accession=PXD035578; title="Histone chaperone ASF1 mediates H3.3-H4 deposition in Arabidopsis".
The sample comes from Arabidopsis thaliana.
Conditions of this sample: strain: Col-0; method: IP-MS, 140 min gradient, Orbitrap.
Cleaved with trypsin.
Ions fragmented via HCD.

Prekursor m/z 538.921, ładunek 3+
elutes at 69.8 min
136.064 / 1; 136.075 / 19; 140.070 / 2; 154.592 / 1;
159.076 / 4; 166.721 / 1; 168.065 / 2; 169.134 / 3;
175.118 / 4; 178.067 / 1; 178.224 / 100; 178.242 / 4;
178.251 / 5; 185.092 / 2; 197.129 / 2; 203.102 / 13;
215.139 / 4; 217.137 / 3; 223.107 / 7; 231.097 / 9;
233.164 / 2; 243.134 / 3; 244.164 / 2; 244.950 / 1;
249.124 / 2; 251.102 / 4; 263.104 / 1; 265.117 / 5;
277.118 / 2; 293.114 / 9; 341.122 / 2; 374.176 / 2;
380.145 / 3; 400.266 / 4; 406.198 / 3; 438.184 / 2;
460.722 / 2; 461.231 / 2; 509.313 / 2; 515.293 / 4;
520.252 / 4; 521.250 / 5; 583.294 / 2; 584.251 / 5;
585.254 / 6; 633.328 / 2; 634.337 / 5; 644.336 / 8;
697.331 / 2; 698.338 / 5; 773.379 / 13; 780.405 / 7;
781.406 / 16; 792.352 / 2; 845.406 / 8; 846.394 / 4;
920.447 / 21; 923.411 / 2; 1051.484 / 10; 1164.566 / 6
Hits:
1. ASYELMFEEDRPK, 99%
Share of listed intensity explained: 26%; Measured neutral mass: 1613.741 Da
Annotation:
136.075  imm Y
159.076  b2+
244.164  y2+
374.176  int ELM
380.145  int SYE
400.266  y3+
406.198  int YEL
460.722  y7++
515.293  y4+
644.336  y5+
773.379  y6+
920.447  y7+
1051.484  y8+
1164.566  y9+